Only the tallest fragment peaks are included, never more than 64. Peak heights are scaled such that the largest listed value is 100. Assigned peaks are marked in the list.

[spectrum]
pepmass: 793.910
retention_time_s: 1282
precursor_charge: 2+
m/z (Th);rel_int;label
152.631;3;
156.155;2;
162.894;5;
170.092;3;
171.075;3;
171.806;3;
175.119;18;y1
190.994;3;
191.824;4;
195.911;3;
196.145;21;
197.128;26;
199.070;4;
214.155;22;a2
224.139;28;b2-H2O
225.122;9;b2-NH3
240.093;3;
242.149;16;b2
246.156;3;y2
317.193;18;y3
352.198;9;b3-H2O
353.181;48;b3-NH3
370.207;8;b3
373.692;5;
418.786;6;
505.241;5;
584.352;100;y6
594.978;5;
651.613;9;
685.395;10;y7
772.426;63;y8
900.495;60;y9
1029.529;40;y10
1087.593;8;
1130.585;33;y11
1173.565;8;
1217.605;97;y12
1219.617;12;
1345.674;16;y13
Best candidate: QLQSTEQSTPAVAAR
Estimated confidence: 99%
Formula: C65H111N21O25
Calculated monoisotopic mass: 1585.8060 Da
Stretches of unproven order: Q1-L2, P10-V12

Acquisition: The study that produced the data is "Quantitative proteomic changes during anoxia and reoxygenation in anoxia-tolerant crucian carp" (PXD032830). Conditions of this sample: organism: Carassius carassius. Digestion protease: trypsin. These spectra were measured on Q Exactive.